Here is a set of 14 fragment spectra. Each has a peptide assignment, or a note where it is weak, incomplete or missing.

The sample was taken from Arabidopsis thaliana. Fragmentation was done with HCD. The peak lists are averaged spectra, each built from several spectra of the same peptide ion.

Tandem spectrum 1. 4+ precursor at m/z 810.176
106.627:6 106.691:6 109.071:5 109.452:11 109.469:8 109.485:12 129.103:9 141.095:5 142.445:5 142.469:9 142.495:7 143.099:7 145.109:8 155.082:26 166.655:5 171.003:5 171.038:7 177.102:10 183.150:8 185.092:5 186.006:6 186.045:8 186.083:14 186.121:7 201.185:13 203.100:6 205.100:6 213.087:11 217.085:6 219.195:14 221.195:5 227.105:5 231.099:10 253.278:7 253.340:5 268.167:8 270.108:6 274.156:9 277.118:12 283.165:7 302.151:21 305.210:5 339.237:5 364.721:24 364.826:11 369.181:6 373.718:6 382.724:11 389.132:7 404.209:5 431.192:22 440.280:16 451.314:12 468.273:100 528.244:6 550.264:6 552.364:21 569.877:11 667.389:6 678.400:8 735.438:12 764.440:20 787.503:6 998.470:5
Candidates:
1) (+304.21)-YPIGVASEGDITELPGFEFFPDTK(+304.21) [90%]
Calculated monoisotopic mass: 3236.6743 Da
Protein match: Phospholipase D alpha 1 (PLDALPHA1, Q38882)
Explained peaks: 268.167 is internal PIG, 302.151 is internal PGF, 305.210 is whole tag, 373.718 is y4-H2O(2+), 382.724 is y4(2+), 389.132 is internal SEGD, 431.192 is internal PGFE, 440.280 is a1, 451.314 is y1, 468.273 is b1, 552.364 is y2, 667.389 is y3, 735.438 is b4, 764.440 is y4

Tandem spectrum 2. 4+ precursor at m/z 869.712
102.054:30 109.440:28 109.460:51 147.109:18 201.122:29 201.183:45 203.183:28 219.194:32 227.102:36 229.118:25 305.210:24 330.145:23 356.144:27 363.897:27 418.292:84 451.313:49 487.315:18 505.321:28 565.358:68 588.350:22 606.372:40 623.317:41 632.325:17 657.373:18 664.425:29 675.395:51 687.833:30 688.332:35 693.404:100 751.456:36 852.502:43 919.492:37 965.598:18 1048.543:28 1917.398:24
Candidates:
1) (+304.21)-LSTSPEENTEVEAFNSSLASLITSVNK(+304.21) [98%]
Calculated monoisotopic mass: 3474.8191 Da
Protein match: Thylakoid lumenal 16.5 kDa protein, chloroplastic (At4g02530, O22773)
Explained peaks: 102.054 is imm. E, 201.122 is internal SL, 227.102 is internal PE, 229.118 is internal EV, 305.210 is whole tag, 356.144 is internal PEE, 418.292 is b1, 451.313 is y1, 487.315 is b2-H2O, 505.321 is b2, 565.358 is y2, 588.350 is b3-H2O, 606.372 is b3, 664.425 is y3, 693.404 is b4, 751.456 is y4, 852.502 is y5, 919.492 is b6, 965.598 is y6, 1048.543 is b7

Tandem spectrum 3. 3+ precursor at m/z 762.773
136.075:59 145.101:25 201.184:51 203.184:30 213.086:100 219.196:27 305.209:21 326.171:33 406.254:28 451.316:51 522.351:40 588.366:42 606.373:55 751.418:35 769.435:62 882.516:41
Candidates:
1) (+304.21)-TLSYLPDLTDVELAK(+304.21) [90%]
Calculated monoisotopic mass: 2285.2980 Da
Protein match: Ribulose bisphosphate carboxylase small subunit 1B, chloroplastic (RBCS-1B, P10796)
Explained peaks: 136.075 is imm. Y, 213.086 is internal PD, 305.209 is whole tag, 326.171 is internal LPD, 406.254 is b1, 451.316 is y1, 522.351 is y2, 588.366 is b3-H2O, 606.373 is b3, 751.418 is b4-H2O, 769.435 is b4, 882.516 is b5

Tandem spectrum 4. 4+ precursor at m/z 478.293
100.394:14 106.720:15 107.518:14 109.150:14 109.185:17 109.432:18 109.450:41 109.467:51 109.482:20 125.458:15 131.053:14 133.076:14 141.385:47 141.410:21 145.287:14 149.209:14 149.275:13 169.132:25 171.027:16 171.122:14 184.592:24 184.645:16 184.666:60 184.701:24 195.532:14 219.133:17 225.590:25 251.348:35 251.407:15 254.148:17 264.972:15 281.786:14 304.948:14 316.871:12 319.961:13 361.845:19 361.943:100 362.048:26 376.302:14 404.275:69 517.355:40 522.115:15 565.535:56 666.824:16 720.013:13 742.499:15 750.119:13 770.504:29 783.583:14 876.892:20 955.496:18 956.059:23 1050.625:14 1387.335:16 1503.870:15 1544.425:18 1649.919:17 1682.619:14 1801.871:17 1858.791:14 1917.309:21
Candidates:
1) (+304.21)-VLPGVIALDEAIPVTV [90%]
Calculated monoisotopic mass: 1909.1443 Da
Protein match: Phosphoglycerate kinase 1, chloroplastic (PGK1, Q9LD57)
Explained peaks: 219.133 is y2, 404.275 is b1, 517.355 is b2, 770.504 is b5

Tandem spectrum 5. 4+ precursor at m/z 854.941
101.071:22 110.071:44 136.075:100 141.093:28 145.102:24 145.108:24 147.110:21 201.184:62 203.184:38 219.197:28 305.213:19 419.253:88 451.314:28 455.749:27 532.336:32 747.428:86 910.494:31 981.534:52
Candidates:
1) (+304.21)-NISQYAIM(+15.99)AIGMQVEDHQFDPVASK(+304.21) [50%]
2) (+304.21)-NISQYAIMAIGM(+15.99)QVEDHQFDPVASK(+304.21) [40%]
The peaks do not settle the modification site.
Protein match: Glutathione S-transferase F2 (GSTF2, P46422)
Explained peaks (top candidate): 101.071 is imm. Q, 110.071 is imm. H, 136.075 is imm. Y, 305.213 is whole tag, 419.253 is b1, 451.314 is y1, 532.336 is b2, 747.428 is b4, 910.494 is b5, 981.534 is b6

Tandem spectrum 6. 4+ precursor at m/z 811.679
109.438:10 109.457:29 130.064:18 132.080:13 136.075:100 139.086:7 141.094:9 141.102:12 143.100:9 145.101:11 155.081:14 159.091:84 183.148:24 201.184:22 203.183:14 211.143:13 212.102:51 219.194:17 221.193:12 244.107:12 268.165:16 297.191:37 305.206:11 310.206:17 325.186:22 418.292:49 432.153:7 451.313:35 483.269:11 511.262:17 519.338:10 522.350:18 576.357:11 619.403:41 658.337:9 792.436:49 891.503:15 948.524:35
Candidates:
1) (+304.21)-LTGTDVGYPGGLWFDPLGWGSGSPAK(+304.21) [90%]
Calculated monoisotopic mass: 3242.6862 Da
Protein match: Photosystem I chlorophyll a/b-binding protein 2, chloroplastic (LHCA2, Q9SYW8)
Explained peaks: 136.075 is imm. Y, 155.081 is internal PG, 159.091 is imm. W, 183.148 is internal PL-CO, 211.143 is internal PL, 212.102 is internal PGG, 244.107 is internal GW, 268.165 is internal PLG, 305.206 is whole tag, 310.206 is y3(2+), 325.186 is internal PGGL, 418.292 is b1, 451.313 is y1, 511.262 is internal PGGLW, 519.338 is b2, 522.350 is y2, 576.357 is b3, 619.403 is y3, 658.337 is internal PGGLWF, 792.436 is b5, 891.503 is b6, 948.524 is b7

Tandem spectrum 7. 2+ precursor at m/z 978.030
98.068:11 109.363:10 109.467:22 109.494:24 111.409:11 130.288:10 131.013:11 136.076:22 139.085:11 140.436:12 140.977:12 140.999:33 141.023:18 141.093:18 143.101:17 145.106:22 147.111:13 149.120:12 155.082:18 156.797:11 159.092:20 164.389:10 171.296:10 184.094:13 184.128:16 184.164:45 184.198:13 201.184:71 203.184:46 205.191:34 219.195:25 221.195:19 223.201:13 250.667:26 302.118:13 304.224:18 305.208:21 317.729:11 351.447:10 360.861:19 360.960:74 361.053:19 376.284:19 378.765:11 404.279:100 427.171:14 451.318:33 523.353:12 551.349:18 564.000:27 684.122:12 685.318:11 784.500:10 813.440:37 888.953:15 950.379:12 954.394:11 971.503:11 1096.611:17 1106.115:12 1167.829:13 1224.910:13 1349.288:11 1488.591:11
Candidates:
1) (+304.21)-VFFDWNDYLK(+304.21) [90%]
Calculated monoisotopic mass: 1954.0450 Da
Protein match: Serine--glyoxylate aminotransferase (AGT1, Q56YA5)
Explained peaks: 136.076 is imm. Y, 159.092 is imm. W, 305.208 is whole tag, 376.284 is a1, 404.279 is b1, 451.318 is y1, 523.353 is a2, 551.349 is b2, 813.440 is b4

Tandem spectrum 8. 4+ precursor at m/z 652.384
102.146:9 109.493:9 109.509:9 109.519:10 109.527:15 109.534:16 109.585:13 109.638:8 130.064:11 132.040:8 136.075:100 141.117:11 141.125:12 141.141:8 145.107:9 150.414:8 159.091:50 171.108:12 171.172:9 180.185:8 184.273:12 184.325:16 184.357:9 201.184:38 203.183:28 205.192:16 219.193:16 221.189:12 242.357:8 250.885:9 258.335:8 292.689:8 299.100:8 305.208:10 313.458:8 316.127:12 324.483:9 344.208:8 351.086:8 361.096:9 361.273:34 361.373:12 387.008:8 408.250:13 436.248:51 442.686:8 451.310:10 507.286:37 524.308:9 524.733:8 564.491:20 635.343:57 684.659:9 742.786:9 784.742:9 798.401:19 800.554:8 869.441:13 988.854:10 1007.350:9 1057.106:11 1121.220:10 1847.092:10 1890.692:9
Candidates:
1) (+304.21)-MAQYAAELWELLK(+304.21)K(+304.21) [90%]
Calculated monoisotopic mass: 2605.5070 Da
Protein match: Ferredoxin--NADP reductase, leaf isozyme 2, chloroplastic (LFNR2, Q8W493)
Explained peaks: 136.075 is imm. Y, 159.091 is imm. W, 305.208 is whole tag, 408.250 is a1, 436.248 is b1, 451.310 is y1, 507.286 is b2, 635.343 is b3, 798.401 is b4, 869.441 is b5

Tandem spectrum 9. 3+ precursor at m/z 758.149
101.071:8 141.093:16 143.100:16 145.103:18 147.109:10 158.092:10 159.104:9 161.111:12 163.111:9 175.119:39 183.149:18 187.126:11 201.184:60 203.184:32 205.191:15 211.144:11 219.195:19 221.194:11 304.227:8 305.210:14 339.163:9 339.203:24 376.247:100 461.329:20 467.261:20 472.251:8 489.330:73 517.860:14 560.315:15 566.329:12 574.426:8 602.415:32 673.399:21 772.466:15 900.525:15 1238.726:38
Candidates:
1) (+304.21)-ALIK(+304.21)PLQQVLANSLR [99%]
Calculated monoisotopic mass: 2271.4252 Da
Protein match: ACT domain-containing protein ACR11 (ACR11, Q9FZ47)
Explained peaks: 101.071 is imm. Q, 158.092 is y1-NH3, 175.119 is y1, 183.149 is internal PL-CO, 211.144 is internal PL, 305.210 is whole tag, 339.203 is internal PLQ, 376.247 is b1, 467.261 is internal PLQQ, 472.251 is y4-NH3, 489.330 is b2, 517.860 is b4(2+), 560.315 is y5, 566.329 is internal PLQQV, 574.426 is a3, 602.415 is b3, 673.399 is y6, 772.466 is y7, 900.525 is y8, 1238.726 is y11

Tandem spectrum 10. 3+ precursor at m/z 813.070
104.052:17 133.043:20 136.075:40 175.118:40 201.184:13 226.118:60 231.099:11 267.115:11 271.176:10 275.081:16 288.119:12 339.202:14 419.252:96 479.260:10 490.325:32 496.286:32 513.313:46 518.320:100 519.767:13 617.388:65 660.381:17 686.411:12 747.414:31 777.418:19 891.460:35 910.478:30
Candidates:
1) (+304.21)-NVVC(+57.02)NFTEGAMYSFPQIR [99%]
Calculated monoisotopic mass: 2436.1873 Da
Protein match: Glutamate--glyoxylate aminotransferase 1 (GGAT1, Q9LR30)
Explained peaks: 104.052 is imm. M, 133.043 is imm. C(cam), 136.075 is imm. Y, 175.118 is y1, 226.118 is internal PQ, 231.099 is internal TE, 271.176 is y2-NH3, 275.081 is internal C(+57.02)N, 288.119 is internal TEG, 339.202 is internal PQI, 419.252 is b1, 490.325 is a2, 496.286 is y4-NH3, 513.313 is y4, 518.320 is b2, 617.388 is b3, 660.381 is y5, 747.414 is y6, 777.418 is b4, 891.460 is b5, 910.478 is y7

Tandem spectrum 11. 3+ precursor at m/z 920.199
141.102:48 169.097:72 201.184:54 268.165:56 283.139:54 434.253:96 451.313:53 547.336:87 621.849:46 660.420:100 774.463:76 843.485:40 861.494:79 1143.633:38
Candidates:
1) (+304.21)-ELINSPANVLTPAVLAEEAAK(+304.21) [90%]
Calculated monoisotopic mass: 2757.5738 Da
Protein match: Leucine aminopeptidase 1 (LAP1, P30184)
Explained peaks: 141.102 is internal PA-CO, 169.097 is internal PA, 268.165 is internal PAV, 283.139 is internal PAN, 434.253 is b1, 451.313 is y1, 547.336 is b2, 660.420 is b3, 774.463 is b4, 843.485 is b5-H2O, 861.494 is b5, 1143.633 is b8

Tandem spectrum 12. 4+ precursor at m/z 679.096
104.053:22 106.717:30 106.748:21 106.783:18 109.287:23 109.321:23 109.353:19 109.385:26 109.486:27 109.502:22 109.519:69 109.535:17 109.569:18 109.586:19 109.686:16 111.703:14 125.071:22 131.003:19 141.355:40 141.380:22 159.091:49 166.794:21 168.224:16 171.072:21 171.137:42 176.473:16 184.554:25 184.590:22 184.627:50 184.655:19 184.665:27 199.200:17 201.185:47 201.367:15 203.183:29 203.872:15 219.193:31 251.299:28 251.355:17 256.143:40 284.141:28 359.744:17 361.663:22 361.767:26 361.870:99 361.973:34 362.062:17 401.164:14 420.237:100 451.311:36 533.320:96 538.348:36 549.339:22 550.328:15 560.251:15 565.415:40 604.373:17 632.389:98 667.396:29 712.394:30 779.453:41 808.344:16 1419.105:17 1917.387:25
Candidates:
1) (+304.21)-DLVFFQNGMMEPWFESK(+304.21) [90%]
Calculated monoisotopic mass: 2712.3541 Da
Explained peaks: 104.053 is imm. M, 159.091 is imm. W, 420.237 is b1, 451.311 is y1, 533.320 is b2, 538.348 is y2, 560.251 is internal EPWF, 632.389 is b3, 667.396 is y3, 779.453 is b4

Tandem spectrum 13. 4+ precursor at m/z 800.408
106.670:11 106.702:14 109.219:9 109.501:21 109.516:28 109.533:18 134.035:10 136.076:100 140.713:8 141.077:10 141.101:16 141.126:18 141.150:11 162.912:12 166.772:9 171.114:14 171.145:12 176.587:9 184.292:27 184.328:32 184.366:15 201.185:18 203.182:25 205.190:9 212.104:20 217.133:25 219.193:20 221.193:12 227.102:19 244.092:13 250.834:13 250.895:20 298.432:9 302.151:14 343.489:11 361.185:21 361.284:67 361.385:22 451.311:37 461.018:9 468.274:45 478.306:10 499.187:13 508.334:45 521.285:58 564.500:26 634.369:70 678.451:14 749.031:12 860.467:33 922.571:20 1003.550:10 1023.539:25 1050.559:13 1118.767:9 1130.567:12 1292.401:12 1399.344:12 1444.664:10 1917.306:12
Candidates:
1) (+304.21)-SEIPEYLNGEVAGDYGYDPFGLGK(+304.21) [90%]
Calculated monoisotopic mass: 3197.6018 Da
Protein match: Chlorophyll a-b binding protein CP26, chloroplastic (LHCB5, Q9XF89)
Explained peaks: 136.076 is imm. Y, 244.092 is internal AGD, 302.151 is internal PFG, 451.311 is y1, 499.187 is internal DYGY, 508.334 is y2, 521.285 is b2, 634.369 is b3, 678.451 is y4, 860.467 is b5, 922.571 is y6, 1023.539 is b6

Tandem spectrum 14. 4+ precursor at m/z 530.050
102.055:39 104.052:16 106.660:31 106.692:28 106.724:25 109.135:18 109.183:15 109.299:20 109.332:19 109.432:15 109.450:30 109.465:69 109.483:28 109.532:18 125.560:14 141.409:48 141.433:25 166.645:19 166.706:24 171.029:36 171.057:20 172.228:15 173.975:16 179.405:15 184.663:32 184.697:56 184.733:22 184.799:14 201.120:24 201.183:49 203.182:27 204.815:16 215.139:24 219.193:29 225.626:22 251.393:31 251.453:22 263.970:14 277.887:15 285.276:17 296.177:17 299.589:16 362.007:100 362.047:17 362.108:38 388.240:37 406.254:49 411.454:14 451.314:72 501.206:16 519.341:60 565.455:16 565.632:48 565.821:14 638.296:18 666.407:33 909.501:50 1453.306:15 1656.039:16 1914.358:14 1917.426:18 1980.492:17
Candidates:
1) (+304.21)-TLFNELEVVEGMK(+304.21) [90%]
Calculated monoisotopic mass: 2116.1700 Da
Explained peaks: 102.055 is imm. E, 104.052 is imm. M, 406.254 is b1, 451.314 is y1, 519.341 is b2, 666.407 is b3, 909.501 is b5